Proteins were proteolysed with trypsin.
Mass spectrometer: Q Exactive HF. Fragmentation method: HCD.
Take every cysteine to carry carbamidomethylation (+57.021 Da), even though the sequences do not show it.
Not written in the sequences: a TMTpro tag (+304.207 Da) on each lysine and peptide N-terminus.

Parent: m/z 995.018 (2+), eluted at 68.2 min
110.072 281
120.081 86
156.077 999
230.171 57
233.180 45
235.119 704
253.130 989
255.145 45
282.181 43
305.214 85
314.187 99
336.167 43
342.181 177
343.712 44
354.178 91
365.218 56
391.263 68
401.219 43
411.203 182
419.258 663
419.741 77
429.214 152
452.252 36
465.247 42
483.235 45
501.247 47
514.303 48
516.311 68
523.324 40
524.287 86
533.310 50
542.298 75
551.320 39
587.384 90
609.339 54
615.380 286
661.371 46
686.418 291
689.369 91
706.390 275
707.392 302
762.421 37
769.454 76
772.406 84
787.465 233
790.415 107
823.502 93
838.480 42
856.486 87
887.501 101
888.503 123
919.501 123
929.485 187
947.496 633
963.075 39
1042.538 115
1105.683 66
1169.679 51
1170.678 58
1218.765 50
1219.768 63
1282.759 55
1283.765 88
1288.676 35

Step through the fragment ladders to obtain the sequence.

The uncharged mass of the precursor at m/z 995.018 (2+) is 1988.021 Da.

y series, read from the C-terminus, beginning at water plus a proton (19.018):
y1 156.077: +137.059 = H
y2 253.130: +97.053 = P
y3 354.178: +101.048 = T
y4 501.247: +147.069 = F
y? 1042.538: +541.291 = unidentified residues
From the last y ion up to MH+: 946.49 = unidentified residues

The b series goes from the N-terminus, and its starting value is a proton (1.007):
b1 419.258: +418.251 = N with the terminal +304.21
b2 516.311: +97.053 = P
b3 615.380: +99.069 = V
b4 686.418: +71.038 = A
b5 787.465: +101.047 = T
b6 947.496: +160.031 = C(+57.02)
b? 1288.676: +341.180 = unidentified residues

Joining the ladders at b 1288.676 and y 501.247: 200.11 = a gap consistent with L/I + S, or T + V

Combined: NPVATC<341.180><200.11>FTPH. These steps give only the mass of each gap.

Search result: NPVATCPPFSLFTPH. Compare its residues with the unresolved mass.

PPF accounts for the 341.180 gap (calc. 341.174).
SL accounts for the 200.11 gap (calc. 200.116).
Peptide mass: 1988.015 Da (calculated).

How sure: 0.99
Interpreted peaks:
110.072,H immonium
120.081,F immonium
156.077,y1
235.119,y2-H2O
253.130,y2
305.214,tag ion
336.167,y3-H2O
342.181,int. PPF
354.178,y3
391.263,a1
419.258,b1
429.214,int. PPFS
483.235,y4-H2O
501.247,y4
516.311,b2
542.298,int. PPFSL
587.384,a3
615.380,b3
686.418,b4
689.369,int. PPFSLF
769.454,b5-H2O
787.465,b5
919.501,a6
929.485,b6-H2O
947.496,b6
1042.538,y9
1288.676,b9